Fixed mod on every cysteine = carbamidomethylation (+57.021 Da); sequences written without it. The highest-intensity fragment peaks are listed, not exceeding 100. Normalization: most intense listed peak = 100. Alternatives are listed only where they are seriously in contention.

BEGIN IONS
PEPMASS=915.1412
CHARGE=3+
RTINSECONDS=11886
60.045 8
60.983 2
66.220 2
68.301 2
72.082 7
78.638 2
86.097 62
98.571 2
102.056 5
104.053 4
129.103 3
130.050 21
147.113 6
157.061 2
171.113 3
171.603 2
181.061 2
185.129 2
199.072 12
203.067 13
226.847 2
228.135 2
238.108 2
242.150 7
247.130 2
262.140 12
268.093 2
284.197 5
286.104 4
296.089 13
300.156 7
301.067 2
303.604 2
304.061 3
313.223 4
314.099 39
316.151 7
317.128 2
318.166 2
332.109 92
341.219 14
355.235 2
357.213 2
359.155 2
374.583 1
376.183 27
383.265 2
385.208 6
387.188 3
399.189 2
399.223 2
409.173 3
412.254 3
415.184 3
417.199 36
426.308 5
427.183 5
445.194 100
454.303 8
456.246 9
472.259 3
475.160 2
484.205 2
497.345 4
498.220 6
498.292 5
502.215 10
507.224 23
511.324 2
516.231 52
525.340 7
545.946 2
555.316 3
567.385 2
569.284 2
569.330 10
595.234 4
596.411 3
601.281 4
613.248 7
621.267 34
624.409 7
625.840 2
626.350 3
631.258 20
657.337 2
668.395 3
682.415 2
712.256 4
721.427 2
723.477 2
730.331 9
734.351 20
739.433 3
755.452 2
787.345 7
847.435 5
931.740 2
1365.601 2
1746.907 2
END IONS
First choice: [+42.0106]-SSDLADVGLIGLAVMGQNLILNMNDK - high
Modified residues: acetylation on the N-terminus | Formula: C117H199N31O40S2 | Calculated mass: 2742.3932 Da | Precursor error: +3.1 ppm | Bond coverage: 14 of 25 | Order not fixed by the main ion series: S2-D3, L9-L19
Peaks accounted for: immonium S (60.045); immonium V (72.082); immonium L/I (86.097); a(1) (102.056); immonium M (104.053); y(1)-H2O (129.103); b(1) (130.050); y(1) (147.113); int. GL (171.113); int. LA (185.129); b(2)-H2O (199.072); int. SD (203.067); int. NL (228.135); int. GLA (242.150); y(2) (262.140); int. GLI (284.197); int. DLA (300.156); b(3)-H2O (314.099); int. SDL (316.151); int. MGQ (317.128); b(3) (332.109); int. NLI (341.219); int. IGLA (355.235); y(3)-NH3 (359.155); y(3) (376.183); int. VGLI (383.265); int. DVGL (385.208); int. SDLA (387.188); int. LADV (399.223); int. DLAD (415.184); a(4) (417.199); b(4)-H2O (427.183); b(4) (445.194); int. NLIL (454.303); int. ILNM (472.259); int. NMND (475.160); b(5)-H2O (498.220); y(4) (507.224); b(5) (516.231); b(6)-H2O (613.248); y(5) (621.267); b(6) (631.258); b(7) (730.331); y(6) (734.351); b(8) (787.345); y(7) (847.435)

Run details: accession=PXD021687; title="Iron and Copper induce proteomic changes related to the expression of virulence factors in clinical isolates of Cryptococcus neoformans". Organism of origin: Cryptococcus neoformans VNI. Sample conditions: strain: clinical isolate 2807 (VNI); material: cytoplasmic protein extract of yeast cells; medium: minimal medium. Peptides were produced with trypsin as the protease. Instrument of acquisition: Q Exactive HF.